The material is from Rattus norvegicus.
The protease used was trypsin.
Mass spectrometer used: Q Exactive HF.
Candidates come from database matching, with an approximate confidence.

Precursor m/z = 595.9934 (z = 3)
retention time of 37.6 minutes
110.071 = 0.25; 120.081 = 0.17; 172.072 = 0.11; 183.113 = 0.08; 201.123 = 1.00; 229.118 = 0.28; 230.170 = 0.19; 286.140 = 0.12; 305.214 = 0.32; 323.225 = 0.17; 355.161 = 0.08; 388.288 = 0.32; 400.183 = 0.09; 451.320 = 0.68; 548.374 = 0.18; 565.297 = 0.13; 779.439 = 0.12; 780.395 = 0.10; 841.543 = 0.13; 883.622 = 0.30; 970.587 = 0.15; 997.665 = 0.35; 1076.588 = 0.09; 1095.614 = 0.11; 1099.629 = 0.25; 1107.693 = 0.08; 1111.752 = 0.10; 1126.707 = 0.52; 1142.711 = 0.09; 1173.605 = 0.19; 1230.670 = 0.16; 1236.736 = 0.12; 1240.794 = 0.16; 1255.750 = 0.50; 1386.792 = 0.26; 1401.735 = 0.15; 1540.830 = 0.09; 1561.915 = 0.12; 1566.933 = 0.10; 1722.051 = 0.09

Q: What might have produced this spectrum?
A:
- DLGNMEENK[TMTpro]K[TMTpro] [firm, 99%]

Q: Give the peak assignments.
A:
172.072  GN internal
201.123  a2
229.118  b2
286.140  b3
305.214  tag ion
400.183  b4
451.320  y1
883.622  y2
997.665  y3
1126.707  y4
1255.750  y5
1386.792  y6
1540.830  y8-NH3

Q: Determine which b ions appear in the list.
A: b2, b3 and b4.

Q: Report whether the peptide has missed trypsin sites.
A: Uncut after K9; total 1.

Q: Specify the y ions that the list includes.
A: y1, y2, y3, y4, y5 and y6.